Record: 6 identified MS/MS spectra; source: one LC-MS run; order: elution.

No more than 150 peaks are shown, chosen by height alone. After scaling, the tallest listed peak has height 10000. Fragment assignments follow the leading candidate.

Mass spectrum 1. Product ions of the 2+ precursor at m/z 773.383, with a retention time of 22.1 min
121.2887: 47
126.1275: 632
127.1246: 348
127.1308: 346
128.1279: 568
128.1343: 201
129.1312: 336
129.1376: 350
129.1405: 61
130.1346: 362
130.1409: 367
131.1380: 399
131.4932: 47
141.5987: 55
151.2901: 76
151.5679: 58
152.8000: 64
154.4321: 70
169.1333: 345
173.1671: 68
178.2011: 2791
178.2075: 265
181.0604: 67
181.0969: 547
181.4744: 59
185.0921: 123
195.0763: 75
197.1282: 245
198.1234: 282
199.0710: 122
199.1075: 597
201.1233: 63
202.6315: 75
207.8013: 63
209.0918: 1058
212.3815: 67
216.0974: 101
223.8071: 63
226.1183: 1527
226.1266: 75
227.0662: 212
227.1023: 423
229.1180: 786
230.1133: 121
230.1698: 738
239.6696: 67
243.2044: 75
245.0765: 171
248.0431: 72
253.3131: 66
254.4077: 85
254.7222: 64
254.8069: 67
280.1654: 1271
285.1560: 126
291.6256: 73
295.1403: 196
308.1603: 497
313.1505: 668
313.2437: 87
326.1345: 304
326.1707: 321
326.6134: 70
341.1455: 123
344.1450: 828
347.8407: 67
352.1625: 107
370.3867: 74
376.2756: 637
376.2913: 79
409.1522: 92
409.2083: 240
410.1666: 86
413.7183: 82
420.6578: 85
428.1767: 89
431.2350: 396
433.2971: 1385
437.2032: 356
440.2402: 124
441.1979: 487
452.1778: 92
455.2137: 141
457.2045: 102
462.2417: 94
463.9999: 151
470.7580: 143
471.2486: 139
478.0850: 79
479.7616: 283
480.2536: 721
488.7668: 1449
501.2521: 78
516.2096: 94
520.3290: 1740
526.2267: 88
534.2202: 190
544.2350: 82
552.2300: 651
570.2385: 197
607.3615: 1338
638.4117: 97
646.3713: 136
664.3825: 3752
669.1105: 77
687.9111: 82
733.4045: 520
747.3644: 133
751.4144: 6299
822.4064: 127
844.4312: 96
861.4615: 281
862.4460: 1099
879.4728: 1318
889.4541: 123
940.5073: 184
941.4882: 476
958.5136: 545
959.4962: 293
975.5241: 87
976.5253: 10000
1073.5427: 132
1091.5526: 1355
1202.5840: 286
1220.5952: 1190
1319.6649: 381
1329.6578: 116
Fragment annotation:
mz,ion
976.5253,y8
751.4144,y6
664.3825,y5
520.3290,y3
226.1183,internal PQ
488.7668,y8^2+
433.2971,y2
1091.5526,y9
607.3615,y4
879.4728,y7
1220.5952,y10
862.4460,y7-17
209.0918,b2-18
344.1450,internal VED
229.1180,internal VE
230.1698,whole tag
480.2536,y8-17^2+
313.1505,internal PQS
552.2300,b5-18
376.2756,y1
126.1275,reporter ion
199.1075,a2
128.1279,reporter ion
958.5136,y8-18
733.4045,y6-18
308.1603,b3-18
441.1979,internal PVED
227.1023,b2
131.1380,reporter ion
431.2350,y7-18^2+
1319.6649,y11
130.1409,reporter ion
130.1346,reporter ion
437.2032,b4-18
129.1376,reporter ion
127.1246,reporter ion
127.1308,reporter ion
169.1333,internal PV-28
129.1312,reporter ion
326.1707,b3
326.1345,internal VED-18
959.4962,y8-17
1202.5840,y10-18
479.7616,y8-18^2+
198.1234,internal PQ-28
861.4615,y7-18
197.1282,internal PV
227.0662,internal ED-18
128.1343,reporter ion
570.2385,b5
295.1403,internal PQS-18
245.0765,internal ED
455.2137,b4
646.3713,y5-18
1073.5427,y9-18
440.2402,y7^2+
341.1455,internal DPQ
457.2045,internal PQSGS
216.0974,internal QS
428.1767,internal DPQS
544.2350,internal PQSGSS
201.1233,internal VE-28
129.1405,reporter ion
Call: EPVEDPQSGSSGK[TMT6plex] (prob. 0.99)
Cleavages seen: 11 of 12

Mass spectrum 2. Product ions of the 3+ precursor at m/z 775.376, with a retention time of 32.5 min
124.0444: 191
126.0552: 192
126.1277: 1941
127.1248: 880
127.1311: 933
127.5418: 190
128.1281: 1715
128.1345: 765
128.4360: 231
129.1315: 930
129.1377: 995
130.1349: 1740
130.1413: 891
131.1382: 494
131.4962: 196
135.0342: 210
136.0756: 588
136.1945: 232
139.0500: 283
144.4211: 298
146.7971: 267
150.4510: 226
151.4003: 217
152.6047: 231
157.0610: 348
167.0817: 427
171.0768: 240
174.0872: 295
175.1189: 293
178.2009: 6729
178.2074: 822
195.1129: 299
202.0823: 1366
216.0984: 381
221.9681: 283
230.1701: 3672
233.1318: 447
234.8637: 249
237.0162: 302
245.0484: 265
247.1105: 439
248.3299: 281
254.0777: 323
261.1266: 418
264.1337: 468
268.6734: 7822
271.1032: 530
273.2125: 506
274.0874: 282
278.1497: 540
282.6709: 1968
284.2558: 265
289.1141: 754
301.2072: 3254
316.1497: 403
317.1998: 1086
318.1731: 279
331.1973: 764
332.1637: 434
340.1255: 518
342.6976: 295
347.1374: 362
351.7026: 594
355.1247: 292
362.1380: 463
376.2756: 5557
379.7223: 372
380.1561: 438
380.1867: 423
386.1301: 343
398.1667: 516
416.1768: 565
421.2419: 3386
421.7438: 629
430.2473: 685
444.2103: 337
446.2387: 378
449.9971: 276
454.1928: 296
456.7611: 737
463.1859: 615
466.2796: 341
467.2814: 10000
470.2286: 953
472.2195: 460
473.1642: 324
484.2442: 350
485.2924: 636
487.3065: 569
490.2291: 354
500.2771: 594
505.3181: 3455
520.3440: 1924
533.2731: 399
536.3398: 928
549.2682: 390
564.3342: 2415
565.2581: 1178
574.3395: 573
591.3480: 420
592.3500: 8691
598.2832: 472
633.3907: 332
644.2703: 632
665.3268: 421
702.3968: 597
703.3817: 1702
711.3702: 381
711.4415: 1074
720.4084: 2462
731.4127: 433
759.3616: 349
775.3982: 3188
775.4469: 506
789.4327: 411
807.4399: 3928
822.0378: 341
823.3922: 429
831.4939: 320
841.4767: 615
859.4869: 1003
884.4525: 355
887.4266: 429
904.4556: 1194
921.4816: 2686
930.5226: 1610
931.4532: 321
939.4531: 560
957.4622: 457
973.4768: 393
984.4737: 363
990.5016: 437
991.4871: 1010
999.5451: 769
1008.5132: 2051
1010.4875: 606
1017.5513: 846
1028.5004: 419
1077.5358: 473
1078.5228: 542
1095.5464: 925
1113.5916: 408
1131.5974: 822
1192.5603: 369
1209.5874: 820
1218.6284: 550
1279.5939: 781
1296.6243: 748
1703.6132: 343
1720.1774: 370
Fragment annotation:
mz,ion
467.2814,b3-98
592.3500,y3
376.2756,y1
807.4399,y5
230.1701,whole tag
505.3181,y2
301.2072,b1
921.4816,y6
720.4084,y4
564.3342,b4-98
1008.5132,y7
126.1277,reporter ion
130.1349,reporter ion
128.1281,reporter ion
703.3817,y4-17
930.5226,b8-98
202.0823,internal SN
904.4556,y6-17
565.2581,b3
991.4871,y7-17
859.4869,b7-98
129.1377,reporter ion
127.1311,reporter ion
129.1315,reporter ion
1095.5464,y8
130.1413,reporter ion
127.1248,reporter ion
1017.5513,b9-98
1131.5974,b10-98
1209.5874,y9
1279.5939,y10-17
128.1345,reporter ion
289.1141,internal SNS
1296.6243,y10
1010.4875,b8-18
702.3968,y4-18
351.7026,y4-18^2+
574.3395,y3-18
487.3065,y2-18
939.4531,b7-18
1218.6284,b11-98
1078.5228,y8-17
271.1032,internal SNS-18
273.2125,a1
131.1382,reporter ion
1077.5358,y8-18
957.4622,b7
990.5016,y7-18
823.3922,y14-17^2+
1028.5004,b8
789.4327,y5-18
216.0984,internal SQ
1192.5603,y9-17
759.3616,b5
195.1129,internal PP
174.0872,internal SN-28
Call: [TMT6plex]-APS[Phospho]PPPTASNSSNSQSEK[TMT6plex] (prob. 0.98)
Cleavages seen: 14 of 17

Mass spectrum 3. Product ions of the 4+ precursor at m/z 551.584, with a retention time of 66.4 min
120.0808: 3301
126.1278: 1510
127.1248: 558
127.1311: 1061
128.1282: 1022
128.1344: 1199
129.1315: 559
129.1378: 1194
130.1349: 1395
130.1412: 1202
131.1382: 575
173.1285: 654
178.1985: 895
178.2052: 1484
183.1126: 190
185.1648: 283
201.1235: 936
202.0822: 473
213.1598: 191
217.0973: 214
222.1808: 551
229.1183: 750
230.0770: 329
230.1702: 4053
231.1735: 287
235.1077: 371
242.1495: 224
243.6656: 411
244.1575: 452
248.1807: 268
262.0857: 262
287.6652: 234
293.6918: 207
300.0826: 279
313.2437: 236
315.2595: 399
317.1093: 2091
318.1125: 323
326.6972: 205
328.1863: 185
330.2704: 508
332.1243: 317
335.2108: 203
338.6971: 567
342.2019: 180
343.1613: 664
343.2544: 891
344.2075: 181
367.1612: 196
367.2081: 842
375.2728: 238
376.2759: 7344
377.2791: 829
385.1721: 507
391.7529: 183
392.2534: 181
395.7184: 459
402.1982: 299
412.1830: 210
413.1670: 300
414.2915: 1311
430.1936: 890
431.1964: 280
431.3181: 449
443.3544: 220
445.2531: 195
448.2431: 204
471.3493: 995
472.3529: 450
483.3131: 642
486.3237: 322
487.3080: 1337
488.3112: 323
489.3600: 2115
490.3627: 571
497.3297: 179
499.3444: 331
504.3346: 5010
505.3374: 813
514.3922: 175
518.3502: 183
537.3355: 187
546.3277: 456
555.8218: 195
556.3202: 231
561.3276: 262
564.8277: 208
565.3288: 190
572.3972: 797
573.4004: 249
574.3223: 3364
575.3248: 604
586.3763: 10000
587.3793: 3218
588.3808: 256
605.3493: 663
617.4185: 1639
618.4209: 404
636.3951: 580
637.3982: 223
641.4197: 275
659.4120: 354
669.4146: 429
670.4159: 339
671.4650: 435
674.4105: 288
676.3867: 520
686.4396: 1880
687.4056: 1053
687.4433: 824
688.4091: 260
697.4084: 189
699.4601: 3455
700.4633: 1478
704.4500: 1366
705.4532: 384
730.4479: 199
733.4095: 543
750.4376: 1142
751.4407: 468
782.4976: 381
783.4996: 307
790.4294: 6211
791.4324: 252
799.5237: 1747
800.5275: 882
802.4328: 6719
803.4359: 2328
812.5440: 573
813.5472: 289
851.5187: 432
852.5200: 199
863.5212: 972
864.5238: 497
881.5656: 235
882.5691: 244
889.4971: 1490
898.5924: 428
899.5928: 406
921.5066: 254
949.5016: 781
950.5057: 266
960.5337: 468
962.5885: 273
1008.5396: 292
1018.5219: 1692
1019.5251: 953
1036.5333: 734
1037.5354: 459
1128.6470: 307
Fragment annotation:
mz,ion
586.3763,b3
376.2759,y1
230.1702,whole tag
699.4601,b4
587.3793,b3 M+1
489.3600,y2
317.1093,internal SND
686.4396,y4-64
799.5237,y5-64
126.1278,reporter ion
700.4633,b4 M+1
130.1349,reporter ion
130.1412,reporter ion
128.1344,reporter ion
129.1378,reporter ion
750.4376,y4
127.1311,reporter ion
128.1282,reporter ion
471.3493,b2
863.5212,y5
430.1936,internal LSND
800.5275,y5-64 M+1
367.2081,y4-17^2+
377.2791,y1 M+1
687.4433,y4-64 M+1
572.3972,y3-64
343.1613,internal NDL
636.3951,y3
131.1382,reporter ion
812.5440,b5
490.3627,y2 M+1
129.1315,reporter ion
127.1248,reporter ion
733.4095,y4-17
330.2704,a1
864.5238,y5 M+1
751.4407,y4 M+1
472.3529,b2 M+1
671.4650,a4
898.5924,y6-64
899.5928,y6-64 M+1
318.1125,internal SND M+1
1128.6470,b8
813.5472,b5 M+1
231.1735,whole tag M+1
431.1964,internal LSND M+1
962.5885,y6
588.3808,b3 M+2
573.4004,y3-64 M+1
882.5691,b6-18 M+1
881.5656,b6-18
556.3202,b8-18^2+ M+1
637.3982,y3 M+1
443.3544,a2
564.8277,b8^2+
293.6918,b3^2+
555.8218,b8-18^2+
565.3288,b8^2+ M+1
328.1863,internal DLV
342.2019,internal LDI
Call: K[TMT6plex]LDILSNDLVINM[Oxidation]LK[TMT6plex] (prob. 0.95)
Cleavages seen: 11 of 14

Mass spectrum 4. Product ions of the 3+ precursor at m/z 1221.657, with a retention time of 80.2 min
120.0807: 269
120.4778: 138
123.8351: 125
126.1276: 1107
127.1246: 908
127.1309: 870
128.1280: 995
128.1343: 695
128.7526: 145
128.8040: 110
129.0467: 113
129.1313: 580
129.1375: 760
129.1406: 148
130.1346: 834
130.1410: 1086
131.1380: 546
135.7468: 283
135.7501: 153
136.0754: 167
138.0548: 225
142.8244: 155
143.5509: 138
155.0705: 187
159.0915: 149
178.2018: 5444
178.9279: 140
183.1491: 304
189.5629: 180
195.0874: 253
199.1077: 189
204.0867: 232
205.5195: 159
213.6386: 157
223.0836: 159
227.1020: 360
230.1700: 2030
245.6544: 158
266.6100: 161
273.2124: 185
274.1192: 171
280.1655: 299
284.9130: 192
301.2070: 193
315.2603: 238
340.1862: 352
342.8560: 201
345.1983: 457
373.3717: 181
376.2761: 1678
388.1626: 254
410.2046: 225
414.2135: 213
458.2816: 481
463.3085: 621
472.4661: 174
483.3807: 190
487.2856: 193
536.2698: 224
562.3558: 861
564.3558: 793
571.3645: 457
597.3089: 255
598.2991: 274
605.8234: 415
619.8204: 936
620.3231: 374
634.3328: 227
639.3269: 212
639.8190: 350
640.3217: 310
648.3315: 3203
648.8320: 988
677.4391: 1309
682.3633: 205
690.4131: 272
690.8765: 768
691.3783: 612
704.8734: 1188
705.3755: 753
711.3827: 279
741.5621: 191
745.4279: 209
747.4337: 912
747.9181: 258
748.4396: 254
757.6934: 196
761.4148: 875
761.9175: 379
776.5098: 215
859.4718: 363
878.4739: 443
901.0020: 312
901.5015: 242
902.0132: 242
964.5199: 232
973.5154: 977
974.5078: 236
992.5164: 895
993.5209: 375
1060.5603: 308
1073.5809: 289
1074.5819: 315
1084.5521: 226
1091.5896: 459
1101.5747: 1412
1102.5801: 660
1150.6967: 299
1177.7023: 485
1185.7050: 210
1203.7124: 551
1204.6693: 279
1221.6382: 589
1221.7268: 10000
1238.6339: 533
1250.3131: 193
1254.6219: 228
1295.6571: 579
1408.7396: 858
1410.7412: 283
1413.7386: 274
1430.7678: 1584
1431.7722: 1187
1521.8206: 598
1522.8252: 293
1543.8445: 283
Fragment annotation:
mz,ion
648.3315,b10^2+
230.1700,whole tag
376.2761,y1
1430.7678,y10
1101.5747,b8
704.8734,b11^2+
1431.7722,y10 M+1
126.1276,reporter ion
130.1410,reporter ion
128.1280,reporter ion
648.8320,b10^2+ M+1
973.5154,b7
619.8204,b9^2+
747.4337,y4
127.1246,reporter ion
992.5164,y6
761.4148,b12^2+
127.1309,reporter ion
562.3558,y2
1408.7396,b11
130.1346,reporter ion
129.1375,reporter ion
705.3755,b11^2+ M+1
128.1343,reporter ion
1102.5801,b8 M+1
1521.8206,b12
129.1313,reporter ion
1295.6571,b10
131.1380,reporter ion
1238.6339,b9
458.2816,b2
1091.5896,y7
345.1983,b1
571.3645,b3
878.4739,y5
761.9175,b12^2+ M+1
993.5209,y6 M+1
620.3231,b9^2+ M+1
859.4718,b6
227.1020,internal PE
340.1862,internal IPE
639.8190,b10-17^2+
1074.5819,a8 M+1
901.0020,b15-18^2+
640.3217,b10-17^2+ M+1
1522.8252,b12 M+1
1073.5809,a8
1543.8445,y11
711.3827,internal PLSWNI
1204.6693,y8
1413.7386,y10-17
598.2991,internal PLSWN
690.4131,y3
748.4396,y4 M+1
388.1626,internal SWN
195.0874,internal HG
901.5015,b15-18^2+ M+1
1084.5521,b8-17
414.2135,internal WNI
639.3269,b10-18^2+
745.4279,b5
199.1077,internal PE-28
274.1192,internal SW
159.0915,imm W
129.1406,reporter ion
Call: [TMT6plex]-DILSSNNQHGILPLSWNIPELVNMGQWK[TMT6plex] at M+1 (prob. 0.85); or [TMT6plex]-DILSSNNQHGILPLSWN[Deamidated]IPELVNMGQWK[TMT6plex] (prob. 0.10)
Deamidation and a 13C precursor both add about 1 Da.
Cleavages seen: 21 of 27

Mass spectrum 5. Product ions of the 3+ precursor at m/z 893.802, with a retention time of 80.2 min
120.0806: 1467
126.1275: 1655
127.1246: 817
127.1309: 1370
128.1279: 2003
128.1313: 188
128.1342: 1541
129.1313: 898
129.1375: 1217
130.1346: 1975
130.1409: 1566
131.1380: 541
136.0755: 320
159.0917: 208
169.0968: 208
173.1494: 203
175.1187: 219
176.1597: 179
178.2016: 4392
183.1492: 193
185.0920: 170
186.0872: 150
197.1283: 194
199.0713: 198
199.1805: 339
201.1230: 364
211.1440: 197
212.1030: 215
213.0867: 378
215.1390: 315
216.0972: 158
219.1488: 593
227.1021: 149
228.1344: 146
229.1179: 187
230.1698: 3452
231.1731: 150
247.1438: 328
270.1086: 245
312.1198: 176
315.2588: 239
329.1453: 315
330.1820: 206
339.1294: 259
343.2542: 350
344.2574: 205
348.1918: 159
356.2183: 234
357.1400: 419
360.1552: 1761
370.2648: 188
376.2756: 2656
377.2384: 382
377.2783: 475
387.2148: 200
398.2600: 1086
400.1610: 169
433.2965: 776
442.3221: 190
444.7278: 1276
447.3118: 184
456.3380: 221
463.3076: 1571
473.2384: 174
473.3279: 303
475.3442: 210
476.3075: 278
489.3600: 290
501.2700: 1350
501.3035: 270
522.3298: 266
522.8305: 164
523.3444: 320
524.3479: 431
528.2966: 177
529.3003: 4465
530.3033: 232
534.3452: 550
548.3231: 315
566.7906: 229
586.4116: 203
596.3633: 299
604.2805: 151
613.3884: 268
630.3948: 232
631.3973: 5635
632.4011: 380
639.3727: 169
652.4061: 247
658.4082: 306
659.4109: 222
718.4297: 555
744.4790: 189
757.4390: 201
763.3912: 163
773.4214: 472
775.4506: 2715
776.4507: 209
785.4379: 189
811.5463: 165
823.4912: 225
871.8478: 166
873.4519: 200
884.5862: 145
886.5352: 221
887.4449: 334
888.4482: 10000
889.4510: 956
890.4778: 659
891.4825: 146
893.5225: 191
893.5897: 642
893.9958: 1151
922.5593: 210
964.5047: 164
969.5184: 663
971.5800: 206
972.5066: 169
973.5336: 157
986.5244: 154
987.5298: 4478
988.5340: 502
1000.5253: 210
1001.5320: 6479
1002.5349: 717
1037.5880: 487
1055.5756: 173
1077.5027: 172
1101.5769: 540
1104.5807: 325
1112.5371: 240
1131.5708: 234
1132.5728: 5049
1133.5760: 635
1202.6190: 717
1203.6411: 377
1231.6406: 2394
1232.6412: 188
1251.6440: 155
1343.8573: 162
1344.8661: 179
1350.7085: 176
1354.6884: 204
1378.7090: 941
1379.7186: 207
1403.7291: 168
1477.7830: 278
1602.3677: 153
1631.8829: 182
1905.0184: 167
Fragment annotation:
mz,ion
888.4482,b6
1001.5320,b7
631.3973,y4
1132.5728,b8
987.5298,y8
529.3003,b3
230.1698,whole tag
775.4506,y6
376.2756,y1
1231.6406,b9
128.1279,reporter ion
130.1346,reporter ion
360.1552,internal PFD
126.1275,reporter ion
463.3076,y2
130.1409,reporter ion
128.1342,reporter ion
120.0806,imm F
127.1309,reporter ion
129.1375,reporter ion
398.2600,b2
889.4510,b6 M+1
1378.7090,b10
129.1313,reporter ion
127.1246,reporter ion
1002.5349,b7 M+1
1202.6190,y10
969.5184,y8-18
890.4778,y7
1133.5760,b8 M+1
219.1488,internal VF-28
718.4297,y5
534.3452,y3
131.1380,reporter ion
1101.5769,y9
988.5340,y8 M+1
377.2783,y1 M+1
773.4214,b5
357.1400,internal PDGS
632.4011,y4 M+1
213.0867,internal PD
1203.6411,a9
201.1230,internal VT
247.1438,internal VF
1104.5807,a8
1477.7830,b11
501.3035,a3
613.3884,y4-18
270.1086,internal PDG
530.3033,b3 M+1
212.1030,internal NP
776.4507,y6 M+1
169.0968,internal PA
1379.7186,b10 M+1
330.1820,internal FVT-18
757.4390,y6-18
873.4519,y7-17
1232.6412,b9 M+1
128.1313,reporter ion
370.2648,a2
229.1179,internal DL
1350.7085,a10
473.2384,internal PFDL
185.0920,internal SP
348.1918,internal FVT
216.0972,internal TN
973.5336,a7
604.2805,internal PFDLM
231.1731,whole tag M+1
891.4825,y7 M+1
Call: [TMT6plex]-PAMPFDLMVFVTNPDGSPASK[TMT6plex] (prob. 0.99)
Cleavages seen: 18 of 20

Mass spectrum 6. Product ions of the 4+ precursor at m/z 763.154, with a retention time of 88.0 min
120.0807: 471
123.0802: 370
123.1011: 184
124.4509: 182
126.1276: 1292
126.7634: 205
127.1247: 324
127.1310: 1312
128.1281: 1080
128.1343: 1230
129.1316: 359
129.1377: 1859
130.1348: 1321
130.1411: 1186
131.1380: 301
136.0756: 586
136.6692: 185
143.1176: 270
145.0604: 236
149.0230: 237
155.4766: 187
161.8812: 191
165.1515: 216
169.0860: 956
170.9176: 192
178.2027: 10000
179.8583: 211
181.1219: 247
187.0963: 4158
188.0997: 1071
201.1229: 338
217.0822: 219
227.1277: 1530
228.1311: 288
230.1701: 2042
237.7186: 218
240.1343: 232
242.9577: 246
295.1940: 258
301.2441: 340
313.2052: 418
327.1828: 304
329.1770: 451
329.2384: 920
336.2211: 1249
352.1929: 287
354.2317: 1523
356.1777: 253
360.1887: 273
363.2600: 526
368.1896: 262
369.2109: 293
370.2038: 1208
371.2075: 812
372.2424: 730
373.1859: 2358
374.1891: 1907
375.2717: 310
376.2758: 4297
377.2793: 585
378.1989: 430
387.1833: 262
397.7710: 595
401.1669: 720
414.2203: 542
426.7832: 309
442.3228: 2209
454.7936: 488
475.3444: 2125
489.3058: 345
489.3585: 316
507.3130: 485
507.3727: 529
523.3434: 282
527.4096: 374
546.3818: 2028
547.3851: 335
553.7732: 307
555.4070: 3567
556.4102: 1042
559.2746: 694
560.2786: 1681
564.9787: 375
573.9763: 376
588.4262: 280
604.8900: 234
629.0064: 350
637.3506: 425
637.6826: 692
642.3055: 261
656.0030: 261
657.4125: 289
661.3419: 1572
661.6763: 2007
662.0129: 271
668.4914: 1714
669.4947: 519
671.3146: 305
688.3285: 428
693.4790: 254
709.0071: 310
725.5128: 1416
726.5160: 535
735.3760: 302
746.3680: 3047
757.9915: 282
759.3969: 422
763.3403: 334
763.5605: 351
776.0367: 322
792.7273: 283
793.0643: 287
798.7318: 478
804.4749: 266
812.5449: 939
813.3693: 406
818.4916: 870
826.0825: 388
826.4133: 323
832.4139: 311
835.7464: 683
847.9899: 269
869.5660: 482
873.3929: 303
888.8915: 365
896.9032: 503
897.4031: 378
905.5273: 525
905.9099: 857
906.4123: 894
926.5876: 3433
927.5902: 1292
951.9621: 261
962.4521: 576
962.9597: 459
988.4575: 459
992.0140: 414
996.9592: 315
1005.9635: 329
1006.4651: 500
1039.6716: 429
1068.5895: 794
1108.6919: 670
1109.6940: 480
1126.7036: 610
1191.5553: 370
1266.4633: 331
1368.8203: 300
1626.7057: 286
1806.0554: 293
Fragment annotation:
mz,ion
376.2758,y1
555.4070,b3
926.5876,b8
442.3228,b2
475.3444,y2
230.1701,whole tag
546.3818,y3
129.1377,reporter ion
668.4914,b4
725.5128,b5
130.1348,reporter ion
127.1310,reporter ion
126.1276,reporter ion
927.5902,b8 M+1
128.1343,reporter ion
130.1411,reporter ion
128.1281,reporter ion
556.4102,b3 M+1
812.5449,b6
329.2384,b1
906.4123,y15^2+ M+1
818.4916,y6
905.9099,y15^2+
1068.5895,y8
1108.6919,b10-18
1126.7036,b10
136.0756,imm Y
377.2793,y1 M+1
962.4521,y16^2+
726.5160,b5 M+1
905.5273,y7
669.4947,b4 M+1
896.9032,y15-18^2+
1006.4651,y17^2+ M+1
869.5660,b7
1109.6940,b10-18 M+1
120.0807,imm F
962.9597,y16^2+ M+1
1039.6716,b9
813.3693,y13^2+
897.4031,y15-18^2+ M+1
527.4096,a3
1191.5553,y22^2+
129.1316,reporter ion
301.2441,a1
547.3851,y3 M+1
1005.9635,y17^2+
127.1247,reporter ion
996.9592,y17-18^2+
131.1380,reporter ion
657.4125,y4-17
Call: [TMT6plex]-VLILGSGGLSIGQAGEFDYSGSQAVK[TMT6plex] with a calcium ion in place of two protons (+37.947 Da); the site is not settled (prob. 0.90)

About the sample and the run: The biological material was derived from Mus musculus. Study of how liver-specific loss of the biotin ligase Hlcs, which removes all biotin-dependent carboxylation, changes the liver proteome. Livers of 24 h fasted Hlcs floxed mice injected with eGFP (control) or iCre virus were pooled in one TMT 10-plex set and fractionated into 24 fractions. Conditions of this sample: run type: fraction series; material: liver; genotype: Hlcs floxed; time: 24 h fasted; tmt mix: eGFP-injected control and iCre-injected Hlcs liver knockout; fraction: 12. Digestion was done with trypsin. Peptides were fragmented with HCD and the spectra were recorded on Orbitrap Fusion Lumos.